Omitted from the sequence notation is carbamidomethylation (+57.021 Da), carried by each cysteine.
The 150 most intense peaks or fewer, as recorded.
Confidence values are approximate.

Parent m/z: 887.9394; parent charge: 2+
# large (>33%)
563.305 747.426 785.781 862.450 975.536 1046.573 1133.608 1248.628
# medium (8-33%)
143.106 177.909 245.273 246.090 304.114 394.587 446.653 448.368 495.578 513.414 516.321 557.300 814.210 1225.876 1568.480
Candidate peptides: {"[-17.0265]-QLSGGTDSALDALSDTLK": "90%"}
Chemical formula: C74H123N19O31 | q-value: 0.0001 | Taxon: Sparus aurata
Interpreted peaks: 304.114 = TDS internal, 563.305 = y5, 747.426 = y7, 862.450 = y8, 975.536 = y9, 1046.573 = y10, 1133.608 = y11, 1248.628 = y12

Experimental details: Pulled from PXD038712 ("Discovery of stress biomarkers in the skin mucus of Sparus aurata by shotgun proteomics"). organism=Sparus aurata. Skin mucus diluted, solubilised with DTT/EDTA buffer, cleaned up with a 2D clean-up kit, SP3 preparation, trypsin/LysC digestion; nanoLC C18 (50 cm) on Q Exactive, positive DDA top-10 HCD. Enzyme used for proteolysis: trypsin. What were the spectra measured on? Q Exactive.